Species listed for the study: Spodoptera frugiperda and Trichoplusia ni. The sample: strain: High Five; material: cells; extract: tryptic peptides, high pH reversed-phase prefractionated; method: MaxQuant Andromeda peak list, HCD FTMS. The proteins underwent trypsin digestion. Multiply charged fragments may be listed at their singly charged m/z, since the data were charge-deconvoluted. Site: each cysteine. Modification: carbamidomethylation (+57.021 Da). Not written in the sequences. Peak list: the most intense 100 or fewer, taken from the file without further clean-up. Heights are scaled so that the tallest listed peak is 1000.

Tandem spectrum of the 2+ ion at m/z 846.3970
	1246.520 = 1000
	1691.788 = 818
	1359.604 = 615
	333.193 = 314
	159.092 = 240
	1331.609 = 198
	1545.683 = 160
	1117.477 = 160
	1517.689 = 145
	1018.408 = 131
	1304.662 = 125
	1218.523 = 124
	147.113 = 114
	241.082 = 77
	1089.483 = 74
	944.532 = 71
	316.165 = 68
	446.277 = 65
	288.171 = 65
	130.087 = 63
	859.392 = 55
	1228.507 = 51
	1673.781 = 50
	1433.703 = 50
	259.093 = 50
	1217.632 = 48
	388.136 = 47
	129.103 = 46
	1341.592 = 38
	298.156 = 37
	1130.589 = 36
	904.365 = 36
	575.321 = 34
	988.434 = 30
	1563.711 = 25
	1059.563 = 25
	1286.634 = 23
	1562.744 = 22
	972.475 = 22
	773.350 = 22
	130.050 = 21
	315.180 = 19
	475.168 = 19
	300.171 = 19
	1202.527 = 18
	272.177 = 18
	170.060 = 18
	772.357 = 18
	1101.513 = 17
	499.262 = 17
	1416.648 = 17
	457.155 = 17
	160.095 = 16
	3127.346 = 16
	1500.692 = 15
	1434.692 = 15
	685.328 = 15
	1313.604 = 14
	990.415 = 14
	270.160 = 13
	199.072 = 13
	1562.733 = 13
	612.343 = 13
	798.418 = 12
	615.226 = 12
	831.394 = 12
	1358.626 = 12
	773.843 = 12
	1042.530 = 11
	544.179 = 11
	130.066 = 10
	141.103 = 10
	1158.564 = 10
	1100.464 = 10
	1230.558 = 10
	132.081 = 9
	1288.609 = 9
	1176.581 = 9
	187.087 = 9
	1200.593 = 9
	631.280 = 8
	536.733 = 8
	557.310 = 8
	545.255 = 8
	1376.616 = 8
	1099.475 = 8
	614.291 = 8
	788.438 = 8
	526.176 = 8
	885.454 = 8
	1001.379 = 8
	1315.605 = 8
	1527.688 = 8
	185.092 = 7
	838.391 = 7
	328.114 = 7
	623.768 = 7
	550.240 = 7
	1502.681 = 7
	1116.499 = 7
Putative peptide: [Acetyl]-SEESSADRNVEIWK (prob. 0.99)
Molecular formula: C71H110N20O28 | Mass error: -0.2 ppm | Explained intensity: 87% | Order taken from the database: none
Annotated peaks: 1246.520 b11 | 1691.788 prec | 1359.604 b12 | 333.193 y2 | 159.092 imm W | 1331.609 a12 | 1545.683 b13 | 1117.477 b10 | 1517.689 a13 | 1018.408 b9 | 1304.662 y11 | 1218.523 a11 | 147.113 y1 | 241.082 b2-18 | 1089.483 a10 | 944.532 y7 | 316.165 y2-17 | 446.277 y3 | 130.087 y1-17 | 1228.507 b11-18 | 1433.703 y12 | 259.093 b2 | 1217.632 y10 | 388.136 b3 | 129.103 y1-18 | 1341.592 b12-18 | 1130.589 y9 | 904.365 b8 | 575.321 y4 | 1059.563 y8 | 1562.744 y13 | 773.350 b13(2+) | 130.050 b1 | 315.180 y2-18 | 475.168 b4 | 300.171 internal IW | 272.177 internal IW-28 | 499.262 internal RNVE | 457.155 b4-18 | 160.095 imm W M+1 | 990.415 a9 | 615.226 b6-18 | 1042.530 y8-17 | 1200.593 y10-17 | 557.310 y4-18 | 1099.475 b10-18 | 788.438 y6 | 1001.379 b9-17 | 623.768 b11(2+) | 550.240 b10-18(2+)